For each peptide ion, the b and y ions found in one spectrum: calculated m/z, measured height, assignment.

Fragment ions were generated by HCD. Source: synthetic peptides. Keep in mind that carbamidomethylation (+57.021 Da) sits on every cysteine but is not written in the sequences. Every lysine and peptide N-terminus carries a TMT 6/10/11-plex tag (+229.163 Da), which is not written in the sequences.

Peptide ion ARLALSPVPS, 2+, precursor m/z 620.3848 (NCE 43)
203.103 : 100 "y2"
301.207 : 4 "b1"
377.760 : 9 "b5(2+)"
421.276 : 25 "b6(2+)"
457.308 : 10 "b2"
469.803 : 30 "b7(2+)"
519.337 : 6 "b8(2+)"
570.393 : 5 "b3"
641.430 : 15 "b4"
754.514 : 12 "b5"
841.546 : 27 "b6"
938.598 : 10 "b7"
1037.667 : 6 "b8"

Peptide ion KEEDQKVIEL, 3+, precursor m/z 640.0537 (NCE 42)
132.102 : 6 "y1"
261.145 : 3 "y2"
294.218 : 9 "b1(2+)"
358.739 : 18 "b2(2+)"
423.260 : 17 "b3(2+)"
473.297 : 43 "y4"
480.774 : 100 "b4(2+)"
544.803 : 19 "b5(2+)"
587.428 : 3 "b1"
716.471 : 2 "b2"
723.432 : 12 "b6(2+)"
772.966 : 5 "b7(2+)"
830.555 : 3 "y5"
845.513 : 4 "b3"
958.613 : 7 "y6"
960.540 : 13 "b4"
1073.640 : 2 "y7"
1088.599 : 6 "b5"
1202.683 : 2 "y8"
1331.726 : 1 "y9"

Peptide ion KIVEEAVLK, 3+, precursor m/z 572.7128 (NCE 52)
294.218 : 100 "b1(2+)"
294.718 : 18 "y3(2+)"
350.760 : 68 "b2(2+)"
376.276 : 89 "y1"
400.294 : 53 "b3(2+)"
464.815 : 76 "b4(2+)"
489.360 : 62 "y2"
529.337 : 82 "b5(2+)"
564.855 : 14 "b6(2+)"
565.355 : 9 "y8(2+)"
587.428 : 54 "b1"
588.428 : 24 "y3"
659.465 : 11 "y4"
700.512 : 15 "b2"
788.508 : 5 "y5"
799.581 : 10 "b3"
917.551 : 4 "y6"
928.623 : 16 "b4"
1057.666 : 13 "b5"
1128.703 : 4 "b6"
1129.703 : 3 "y8"

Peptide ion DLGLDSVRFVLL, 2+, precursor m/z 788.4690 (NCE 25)
245.186 : 9 "y2"
345.197 : 44 "b1"
458.281 : 17 "b2"
543.311 : 27 "b8(2+)"
616.845 : 12 "b9(2+)"
628.387 : 7 "b4"
666.380 : 41 "b10(2+)"
722.922 : 83 "b11(2+)"
743.414 : 100 "b5"
833.524 : 88 "y7"
929.514 : 6 "b7"
948.551 : 8 "y8"
1118.657 : 15 "y10"
1231.741 : 22 "y11"

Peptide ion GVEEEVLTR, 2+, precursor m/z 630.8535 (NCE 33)
175.119 : 100 "y1"
276.167 : 13 "y2"
287.192 : 22 "b1"
386.260 : 23 "b2"
389.251 : 10 "y3"
488.319 : 58 "y4"
515.303 : 36 "b3"
617.362 : 37 "y5"
644.345 : 47 "b4"
746.404 : 25 "y6"
773.388 : 96 "b5"
872.456 : 73 "b6"
875.447 : 16 "y7"
974.515 : 7 "y8"
985.540 : 39 "b7"
1086.588 : 24 "b8"

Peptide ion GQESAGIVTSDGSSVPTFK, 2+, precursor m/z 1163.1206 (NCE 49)
287.192 : 42 "b1"
376.276 : 24 "y1"
415.250 : 44 "b2"
523.344 : 15 "y2"
544.293 : 59 "b3"
624.392 : 7 "y3"
631.325 : 57 "b4"
702.362 : 47 "b5"
721.445 : 18 "y4"
759.383 : 100 "b6"
872.468 : 25 "b7"
971.536 : 7 "b8"
1072.584 : 1 "b9"
1274.643 : 2 "b11"

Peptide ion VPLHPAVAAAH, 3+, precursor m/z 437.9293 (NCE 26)
156.077 : 41 "y1"
227.114 : 8 "y2"
298.151 : 5 "y3"
318.677 : 100 "y7(2+)"
329.239 : 17 "b1"
338.721 : 50 "b4(2+)"
369.188 : 10 "y4"
387.206 : 4 "y8(2+)"
422.766 : 19 "b6(2+)"
426.291 : 2 "b2"
468.257 : 18 "y5"
472.300 : 16 "b7(2+)"
492.275 : 3 "y10(2+)"
507.819 : 23 "b8(2+)"
539.294 : 13 "y6"
539.375 : 80 "b3"
543.337 : 30 "b9(2+)"
578.856 : 15 "b10(2+)"
636.346 : 48 "y7"
676.434 : 42 "b4"

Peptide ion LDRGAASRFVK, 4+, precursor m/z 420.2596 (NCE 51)
307.695 : 18 "b3(2+)"
336.206 : 11 "b4(2+)"
343.254 : 49 "b1"
352.875 : 3 "b8(3+)"
371.724 : 12 "b5(2+)"
376.276 : 100 "y1"
407.243 : 8 "b6(2+)"
450.759 : 12 "b7(2+)"
458.281 : 72 "b2"
468.795 : 3 "y6(2+)"
475.344 : 25 "y2"
532.824 : 3 "y8(2+)"
602.343 : 1 "b9(2+)"
622.413 : 14 "y3"
813.478 : 1 "b6"
900.510 : 6 "b7"

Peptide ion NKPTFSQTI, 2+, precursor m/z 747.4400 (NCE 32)
132.102 : 3 "y1"
233.150 : 10 "y2"
344.213 : 7 "b1"
361.208 : 1 "y3"
450.289 : 13 "b4(2+)"
523.824 : 28 "b5(2+)"
567.340 : 31 "b6(2+)"
631.369 : 100 "b7(2+)"
681.893 : 78 "b8(2+)"
701.471 : 20 "b2"
793.409 : 8 "y7"
899.571 : 4 "b4"
1046.640 : 6 "b5"
1133.672 : 8 "b6"
1150.667 : 4 "y8"
1261.730 : 4 "b7"

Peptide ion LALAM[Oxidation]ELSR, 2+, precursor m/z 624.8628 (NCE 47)
175.119 : 93 "y1"
262.151 : 17 "y2"
343.254 : 76 "b1"
375.235 : 38 "y3"
414.291 : 100 "b2"
504.278 : 21 "y4"
527.375 : 81 "b3"
598.413 : 81 "b4"
745.448 : 5 "b5"
874.491 : 2 "b6"

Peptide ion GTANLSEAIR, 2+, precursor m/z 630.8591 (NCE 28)
175.119 : 100 "y1"
287.192 : 13 "b1"
359.240 : 91 "y3"
388.239 : 16 "b2"
459.276 : 13 "b3"
487.767 : 13 "y9(2+)"
573.319 : 26 "b4"
575.315 : 9 "y5"
686.403 : 23 "b5"
773.435 : 15 "b6"
802.442 : 14 "y7"
873.479 : 17 "y8"
902.478 : 59 "b7"
973.515 : 60 "b8"
974.527 : 35 "y9"
1086.599 : 39 "b9"

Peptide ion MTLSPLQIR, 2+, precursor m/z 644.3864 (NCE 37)
175.119 : 83 "y1"
288.203 : 9 "y2"
361.211 : 27 "b1"
416.262 : 9 "y3"
462.258 : 36 "b2"
575.342 : 32 "b3"
626.398 : 32 "y5"
662.374 : 100 "b4"
713.430 : 38 "y6"
826.515 : 24 "y7"
872.511 : 56 "b6"
927.562 : 81 "y8"
1000.570 : 55 "b7"

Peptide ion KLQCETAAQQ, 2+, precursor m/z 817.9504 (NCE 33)
147.076 : 22 "y1"
275.135 : 16 "y2"
346.172 : 7 "y3"
417.209 : 3 "y4"
518.257 : 3 "y5"
559.326 : 25 "b5(2+)"
587.428 : 15 "b1"
609.849 : 51 "b6(2+)"
645.368 : 88 "b7(2+)"
680.887 : 100 "b8(2+)"
700.512 : 5 "b2"
744.916 : 90 "b9(2+)"
828.571 : 11 "b3"
988.601 : 3 "b4"
1117.644 : 8 "b5"
1218.692 : 13 "b6"
1289.729 : 16 "b7"
1360.766 : 19 "b8"